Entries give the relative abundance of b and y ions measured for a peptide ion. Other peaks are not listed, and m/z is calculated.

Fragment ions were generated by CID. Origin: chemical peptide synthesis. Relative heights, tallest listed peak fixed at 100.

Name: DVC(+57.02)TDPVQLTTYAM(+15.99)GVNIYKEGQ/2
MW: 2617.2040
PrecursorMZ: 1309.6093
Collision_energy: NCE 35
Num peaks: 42
375.133 2 b3
461.235 22 y4
476.181 2 b4
591.208 12 b5
624.299 44 y5
688.261 3 b6
694.829 1 y12^2
737.383 15 y6
787.329 28 b7
851.426 83 y7
852.419 37 y15^2
915.388 23 b8
916.448 11 y16^2
950.494 6 y8
965.983 2 y17^2
1007.516 44 y9
1014.509 60 y18^2
1028.472 51 b9
1072.022 5 y19^2
1122.546 13 y20^2
1129.519 29 b10
1143.543 2 b20^2
1154.551 46 y10
1202.562 57 y21^2
1208.064 11 b21^2
1225.588 100 y11
1230.567 15 b11
1236.575 27 b22^2
1252.096 6 y22^2
1388.651 47 y12
1393.630 35 b12
1464.667 15 b13
1489.699 47 y13
1590.747 71 y14
1611.703 15 b14
1668.724 4 b15
1703.831 35 y15
1767.793 32 b16
1831.890 35 y16
1881.836 6 b17
1930.958 3 y17
1994.920 19 b18

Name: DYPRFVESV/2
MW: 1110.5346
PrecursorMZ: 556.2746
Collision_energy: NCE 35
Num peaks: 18
205.118 20 y2
279.098 25 b2
334.161 11 y3
340.164 1 b5^2
376.150 2 b3
417.229 49 y7^2
433.229 3 y4
454.219 5 b7^2
497.735 56 b8^2
498.761 9 y8^2
532.251 7 b4
580.298 4 y5
679.320 5 b5
736.399 3 y6
778.388 45 b6
833.452 100 y7
907.431 59 b7
994.463 17 b8

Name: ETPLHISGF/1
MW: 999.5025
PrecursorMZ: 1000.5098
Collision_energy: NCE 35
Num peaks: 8
560.283 56 y5
578.293 24 b5
673.367 59 y6
691.377 67 b6
770.420 100 y7
778.409 22 b7
835.431 27 b8
871.467 13 y8

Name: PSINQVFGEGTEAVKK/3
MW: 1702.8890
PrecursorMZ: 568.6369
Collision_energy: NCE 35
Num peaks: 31
185.092 9 b2
275.208 8 y2
298.176 3 b3
338.205 3 y6^2
366.716 18 y7^2
374.276 5 y3
412.219 8 b4
431.237 5 y8^2
445.313 13 y4
459.748 25 y9^2
533.282 40 y10^2
540.278 39 b5
574.356 7 y5
582.817 10 y11^2
639.346 52 b6
646.846 9 y12^2
675.404 9 y6
703.867 52 y13^2
732.425 37 y7
760.409 48 y14^2
786.414 16 b7
803.925 100 y15^2
843.436 8 b8
861.468 10 y8
918.489 49 y9
972.479 7 b9
1029.500 2 b10
1065.557 30 y10
1164.626 2 y11
1330.627 1 b13
1429.696 2 b14

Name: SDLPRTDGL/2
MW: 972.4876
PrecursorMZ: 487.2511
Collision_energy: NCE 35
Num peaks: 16
189.123 2 y2
203.066 8 b2
316.150 22 b3
329.680 2 y6^2
386.222 38 y7^2
405.198 2 y4
413.203 3 b4
421.704 6 b8^2
443.735 2 y8^2
561.299 4 y5
569.304 2 b5
658.352 100 y6
670.352 2 b6
771.436 16 y7
785.379 4 b7
842.400 4 b8

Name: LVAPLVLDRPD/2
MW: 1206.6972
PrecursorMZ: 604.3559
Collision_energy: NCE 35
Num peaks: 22
213.160 16 b2
231.098 8 y2
284.197 17 b3
357.693 1 y6^2
381.250 3 b4
387.199 8 y3
462.761 93 y8^2
489.311 4 b9^2
494.334 9 b5
498.280 100 y9^2
502.226 19 y4
537.837 23 b10^2
547.814 8 y10^2
593.402 14 b6
615.310 24 y5
706.486 10 b7
714.378 15 y6
821.513 5 b8
827.462 3 y7
924.515 73 y8
977.614 19 b9
995.552 36 y9

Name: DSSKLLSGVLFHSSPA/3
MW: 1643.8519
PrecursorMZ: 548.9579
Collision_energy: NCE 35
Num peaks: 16
187.108 15 y2
379.695 4 y7^2
444.245 7 b9^2
498.231 2 y5
501.256 12 y10^2
531.277 3 b5
642.851 5 b12^2
644.361 2 b6
645.299 11 y6
686.367 2 b13^2
721.904 6 y14^2
729.883 100 b14^2
758.383 6 y7
778.409 2 b15^2
788.415 3 b8
887.483 6 b9

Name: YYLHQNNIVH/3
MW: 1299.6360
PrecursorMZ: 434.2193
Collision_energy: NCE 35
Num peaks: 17
156.077 4 y1
255.145 3 y2
298.661 32 y5^2
327.134 16 b2
362.690 4 y6^2
368.229 10 y3
410.193 3 b6^2
467.214 2 b7^2
482.272 2 y4
487.762 100 y8^2
523.756 2 b8^2
569.294 34 y9^2
573.291 4 b9^2
577.277 2 b4
596.315 1 y5
724.374 1 y6
819.378 1 b6

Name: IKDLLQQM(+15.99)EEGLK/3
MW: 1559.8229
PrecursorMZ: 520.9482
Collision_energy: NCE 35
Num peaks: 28
242.186 15 b2
260.197 2 y2
292.194 4 b5^2
317.218 11 y3
356.224 21 b6^2
357.213 7 b3
361.673 7 y6^2
420.253 13 b7^2
425.702 44 y7^2
446.261 10 y4
470.297 27 b4
489.732 100 y8^2
493.771 24 b8^2
546.274 61 y9^2
558.292 6 b9^2
575.304 27 y5
583.381 50 b5
602.816 6 y10^2
622.813 6 b10^2
651.324 14 b11^2
660.329 58 y11^2
707.866 18 b12^2
711.440 23 b6
722.339 36 y6
724.377 32 y12^2
839.499 3 b7
850.398 39 y7
978.456 4 y8

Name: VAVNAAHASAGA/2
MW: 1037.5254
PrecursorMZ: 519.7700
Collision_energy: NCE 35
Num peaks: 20
171.113 3 b2
218.114 2 y3
270.181 3 b3
376.183 1 y5
384.224 2 b4
411.217 2 b9^2
434.717 17 y10^2
446.735 4 b10^2
455.261 10 b5
470.236 9 y11^2
475.246 100 b11^2
513.242 7 y6
584.279 10 y7
655.316 5 y8
663.357 3 b7
734.394 3 b8
769.359 11 y9
821.426 11 b9
868.427 12 y10
949.485 3 b11

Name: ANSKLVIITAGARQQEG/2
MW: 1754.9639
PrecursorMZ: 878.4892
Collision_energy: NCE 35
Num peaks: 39
273.119 1 b3
333.140 2 y3
401.214 8 b4
420.271 2 b8^2
461.199 6 y4
506.314 4 b10^2
514.298 23 b5
515.767 8 y10^2
534.824 4 b11^2
570.343 2 b12^2
613.367 40 b6
617.300 24 y5
621.844 4 y12^2
648.393 4 b13^2
678.386 5 y13^2
688.337 25 y6
712.423 8 b14^2
726.451 42 b7
742.433 11 y14^2
745.359 97 y7
776.452 53 b15^2
785.949 27 y15^2
816.396 60 y8
839.535 62 b8
840.973 66 b16^2
842.971 17 y16^2
917.444 98 y9
940.583 24 b9
1011.620 39 b10
1030.528 100 y10
1068.641 16 b11
1139.678 13 b12
1143.612 88 y11
1242.680 54 y12
1295.779 19 b13
1355.764 30 y13
1423.838 11 b14
1483.859 1 y14
1551.897 1 b15

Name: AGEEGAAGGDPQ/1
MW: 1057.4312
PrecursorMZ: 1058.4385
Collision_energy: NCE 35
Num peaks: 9
515.210 4 b6
544.236 5 y6
586.247 10 b7
643.268 4 b8
672.295 4 y8
700.290 4 b9
801.337 2 y9
815.317 100 b10
912.369 2 b11

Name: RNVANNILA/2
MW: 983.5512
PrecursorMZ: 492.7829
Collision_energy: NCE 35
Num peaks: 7
203.139 13 y2
391.717 22 b7^2
430.266 2 y4
441.257 2 b4
448.259 100 b8^2
669.343 3 b6
782.427 32 b7

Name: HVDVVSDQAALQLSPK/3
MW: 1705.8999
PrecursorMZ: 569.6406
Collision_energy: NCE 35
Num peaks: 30
226.119 3 b4^2
244.166 17 y2
275.653 2 b5^2
331.198 43 y3
343.216 1 y6^2
376.682 2 b7^2
378.734 2 y7^2
414.253 2 y8^2
440.712 5 b8^2
444.282 9 y4
451.230 3 b4
476.230 39 b9^2
478.282 4 y9^2
511.749 26 b10^2
535.796 2 y10^2
550.298 15 b5
632.320 14 b12^2
637.330 4 b6
685.424 18 y6
688.862 100 b13^2
732.378 68 b14^2
735.894 1 y14^2
752.357 3 b7
756.461 20 y7
780.904 2 b15^2
827.499 9 y8
880.416 4 b8
951.453 3 b9
955.557 1 y9
1022.490 4 b10